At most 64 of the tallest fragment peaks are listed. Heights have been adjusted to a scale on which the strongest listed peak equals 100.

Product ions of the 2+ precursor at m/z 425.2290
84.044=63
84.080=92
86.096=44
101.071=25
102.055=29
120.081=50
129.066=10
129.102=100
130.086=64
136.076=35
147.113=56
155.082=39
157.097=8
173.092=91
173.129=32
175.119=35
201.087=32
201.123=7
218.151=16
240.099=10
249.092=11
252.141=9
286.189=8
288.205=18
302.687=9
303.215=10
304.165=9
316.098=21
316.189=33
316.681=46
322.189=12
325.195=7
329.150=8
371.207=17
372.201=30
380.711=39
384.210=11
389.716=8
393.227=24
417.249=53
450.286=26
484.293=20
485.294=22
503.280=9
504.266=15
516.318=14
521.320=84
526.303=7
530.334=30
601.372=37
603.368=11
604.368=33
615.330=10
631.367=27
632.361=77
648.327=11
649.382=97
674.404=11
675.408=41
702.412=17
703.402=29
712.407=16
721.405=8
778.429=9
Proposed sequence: M[+15.9949]TAILER
Estimated confidence: good
Modified residues: oxidation on M1 | Theoretical neutral mass: 848.4426 Da | Mass error: +1.0 ppm | Share of listed intensity explained: 17% | Bond coverage: 6 of 6 | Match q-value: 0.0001
What each peak is:
84.044=63 = immonium E-H2O
84.080=92 = ?
86.096=44 = immonium L/I
101.071=25 = ?
102.055=29 = immonium E
120.081=50 = ?
129.066=10 = ?
129.102=100 = ?
130.086=64 = ?
136.076=35 = ?
147.113=56 = ?
155.082=39 = ?
157.097=8 = ?
173.092=91 = ?
173.129=32 = ?
175.119=35 = y1
201.087=32 = ?
201.123=7 = ?
218.151=16 = ?
240.099=10 = ?
249.092=11 = b2
252.141=9 = ?
286.189=8 = ?
288.205=18 = ?
302.687=9 = ?
303.215=10 = ?
304.165=9 = y2
316.098=21 = ?
316.189=33 = ?
316.681=46 = ?
322.189=12 = ?
325.195=7 = ?
329.150=8 = ?
371.207=17 = ?
372.201=30 = ?
380.711=39 = ?
384.210=11 = ?
389.716=8 = ?
393.227=24 = ?
417.249=53 = y3
450.286=26 = ?
484.293=20 = ?
485.294=22 = ?
503.280=9 = ?
504.266=15 = ?
516.318=14 = ?
521.320=84 = ?
526.303=7 = ?
530.334=30 = y4
601.372=37 = y5
603.368=11 = ?
604.368=33 = ?
615.330=10 = ?
631.367=27 = ?
632.361=77 = ?
648.327=11 = ?
649.382=97 = ?
674.404=11 = ?
675.408=41 = ?
702.412=17 = y6
703.402=29 = ?
712.407=16 = ?
721.405=8 = ?
778.429=9 = ?

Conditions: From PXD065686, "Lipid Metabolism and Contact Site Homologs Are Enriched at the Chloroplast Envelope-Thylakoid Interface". The sample was taken from Lathyrus oleraceus. Sample conditions: material: chloroplast membrane fraction; extract: sucrose gradient membrane fraction, in-gel tryptic digest. Protein digestion was performed with trypsin. Instrument used: Orbitrap Eclipse.